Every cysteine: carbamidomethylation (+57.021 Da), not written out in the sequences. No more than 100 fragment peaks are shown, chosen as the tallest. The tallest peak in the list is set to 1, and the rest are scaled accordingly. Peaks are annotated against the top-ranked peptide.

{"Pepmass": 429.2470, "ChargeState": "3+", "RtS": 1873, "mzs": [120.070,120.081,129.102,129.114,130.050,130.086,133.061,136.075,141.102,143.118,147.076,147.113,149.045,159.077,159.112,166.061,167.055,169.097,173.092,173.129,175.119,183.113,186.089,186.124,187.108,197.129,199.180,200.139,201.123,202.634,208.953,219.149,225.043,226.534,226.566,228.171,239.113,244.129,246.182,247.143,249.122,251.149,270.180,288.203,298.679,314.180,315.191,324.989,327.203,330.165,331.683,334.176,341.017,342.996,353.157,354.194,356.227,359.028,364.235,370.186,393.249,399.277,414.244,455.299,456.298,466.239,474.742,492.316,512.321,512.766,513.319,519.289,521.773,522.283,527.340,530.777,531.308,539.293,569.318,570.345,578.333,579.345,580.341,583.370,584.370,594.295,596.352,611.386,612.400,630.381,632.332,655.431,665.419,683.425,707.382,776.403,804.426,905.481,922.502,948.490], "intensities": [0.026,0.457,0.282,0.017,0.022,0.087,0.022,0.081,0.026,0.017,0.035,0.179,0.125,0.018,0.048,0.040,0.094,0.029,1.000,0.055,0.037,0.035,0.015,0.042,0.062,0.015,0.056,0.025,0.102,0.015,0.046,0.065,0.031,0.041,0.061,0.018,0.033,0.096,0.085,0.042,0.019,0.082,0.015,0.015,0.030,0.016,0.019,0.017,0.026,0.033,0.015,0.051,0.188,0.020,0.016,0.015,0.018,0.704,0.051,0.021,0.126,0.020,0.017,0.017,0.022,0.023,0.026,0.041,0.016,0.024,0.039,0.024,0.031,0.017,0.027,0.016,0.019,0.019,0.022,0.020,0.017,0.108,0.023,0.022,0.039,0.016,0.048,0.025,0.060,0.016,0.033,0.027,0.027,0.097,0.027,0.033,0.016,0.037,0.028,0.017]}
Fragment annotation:
147.113: y1
246.182: y2
393.249: y3
197.129: y3++
492.316: y4
579.345: y5
922.502: y9
364.235: b3
707.382: b7
354.194: b7++
129.102: y1-H2O
130.086: y1-NH3
228.171: y2-H2O
804.426: y8-NH3
905.481: y9-NH3
521.773: y10-NH3++
776.403: b8-H2O
199.180: a2
334.176: int. SVF
353.157: int. HTGG
120.081: imm. F
Matches: {"IIHTGGQSVFVK": "almost certain, 99%"}
Modified residues: none
Theoretical neutral mass: 1284.7190 Da
Error: +0.1 ppm
Intensity explained: 28%
Bond coverage: 6 of 11
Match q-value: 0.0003
Protein's organism: Fervidobacterium pennivorans
Measured neutral mass: 1284.719 Da
Order not shown by the fragments: I1-H3, T4-Q7

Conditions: Sample from Fervidobacterium pennivorans DSM 9078. Sample details: strain: DSM 9078; genome: CP003260. Peptides were generated by digestion with trypsin. The instrument was Orbitrap Exploris 480.